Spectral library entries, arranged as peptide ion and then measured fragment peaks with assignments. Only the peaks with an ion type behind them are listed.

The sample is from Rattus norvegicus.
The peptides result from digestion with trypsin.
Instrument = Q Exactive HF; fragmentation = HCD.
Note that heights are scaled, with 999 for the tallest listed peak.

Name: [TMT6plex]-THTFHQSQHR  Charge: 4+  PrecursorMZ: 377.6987
101.0715=161 (Q immonium)
110.0718=999 (H immonium)
112.0875=207 (R-NH3 immonium)
120.0811=108 (F immonium)
158.0926=106 (y1-NH3)
175.1193=537 (y1)
230.1705=136 (cleaved tag)
276.1612=64 (b3-H2O++)
295.1508=47 (y2-NH3)
312.1789=122 (y2)
319.6565=78 (y5-NH3++)
331.2173=70 (b1)
427.2329=47 (b5++)
440.2339=74 (y3)
468.2777=71 (b2)
527.2698=179 (y4)
551.3095=50 (b3-H2O)
569.3220=77 (b3)
638.3018=53 (y5-NH3)
655.3313=82 (y5)
716.3882=72 (b4)
Confidence in the match: 99%

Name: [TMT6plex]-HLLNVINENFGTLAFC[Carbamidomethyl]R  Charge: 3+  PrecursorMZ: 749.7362
102.0555=113 (E immonium)
120.0815=192 (F immonium)
175.1193=259 (y1)
230.1708=221 (cleaved tag)
354.2246=999 (b4++)
367.2305=171 (b1)
403.7584=492 (b5++)
480.3168=209 (b2)
482.2198=151 (y3)
553.2573=249 (y4)
581.8416=112 (b8++)
593.3979=230 (b3)
666.3420=178 (y5)
707.4427=609 (b4)
767.3925=112 (y6)
806.5153=480 (b5)
824.4100=573 (y7)
919.6002=232 (b6)
971.4813=240 (y8)
1085.5211=178 (y9)
1311.5847=93 (y11-NH3)
1328.6072=243 (y11)
Confidence in the match: 99%

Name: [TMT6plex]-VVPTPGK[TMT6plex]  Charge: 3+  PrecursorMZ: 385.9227
230.1706=356 (cleaved tag)
265.6789=375 (y3++)
301.2442=87 (a1)
329.2392=363 (b1)
376.2761=496 (y1)
428.3081=999 (b2)
433.2984=650 (y2)
525.3610=31 (b3)
530.3516=515 (y3)
598.4160=56 (a4)
608.3999=38 (b4-H2O)
626.4086=131 (b4)
Confidence in the match: 99%

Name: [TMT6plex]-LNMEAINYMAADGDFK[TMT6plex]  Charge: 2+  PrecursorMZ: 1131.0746
230.1705=511 (cleaved tag)
315.2600=110 (a1)
343.2550=265 (b1)
376.2762=271 (y1)
429.3067=25 (a2)
457.2985=222 (b2)
523.3450=999 (y2)
560.3456=82 (a3)
588.3394=150 (b3)
638.3763=56 (y3)
689.3860=68 (a4)
695.3940=739 (y4)
717.3823=466 (b4)
760.4227=41 (a5)
788.4192=444 (b5)
810.4201=167 (y5)
873.5126=56 (a6)
881.4598=189 (y6)
901.5029=381 (b6)
952.4952=260 (y7)
1015.5487=253 (b7)
1083.5383=178 (y8)
1122.5664=368 (precursor-NH3++)
1150.6163=46 (a8)
1178.6106=195 (b8)
1246.6028=123 (y9)
1309.6495=137 (b9)
1343.6272=28 (y10-NH3)
1360.6449=250 (y10)
1380.6863=114 (b10)
1451.7174=67 (b11)
1473.7283=97 (y11)
1544.7688=118 (y12)
1566.7522=205 (b12)
1673.8108=59 (y13)
1738.7991=153 (b14)
1804.8635=34 (y14)
1918.9072=61 (y15)
Confidence in the match: 99%

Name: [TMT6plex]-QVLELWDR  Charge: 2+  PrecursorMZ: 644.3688
101.0716=105 (Q immonium)
102.0554=208 (E immonium)
112.0871=125 (R-NH3 immonium)
158.0923=122 (y1-NH3)
159.0919=266 (W immonium)
175.1194=999 (y1)
230.1709=754 (cleaved tag)
273.1208=75 (y2-NH3)
358.2306=218 (b1)
457.2968=137 (b2)
570.3828=123 (b3)
589.3047=204 (y4)
635.8618=92 (precursor-NH3++)
699.4253=350 (b4)
812.5150=231 (b5)
930.5040=133 (y7)
1113.6227=175 (b7)
Confidence in the match: 99%

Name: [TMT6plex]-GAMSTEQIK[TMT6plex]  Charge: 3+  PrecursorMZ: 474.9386
101.0716=91 (Q immonium)
102.0555=213 (E immonium)
104.0535=121 (M immonium)
230.1706=737 (cleaved tag)
358.2299=200 (b2)
376.2762=999 (y1)
489.2706=185 (b3)
489.3598=317 (y2)
558.2910=121 (b4-H2O)
576.2984=159 (b4)
600.3954=110 (y3-NH3)
617.4214=146 (y3)
649.3566=57 (a5)
659.3384=149 (b5-H2O)
677.3515=148 (b5)
729.4435=48 (y4-NH3)
806.3904=115 (b6)
934.4539=63 (b7)
Confidence in the match: 98%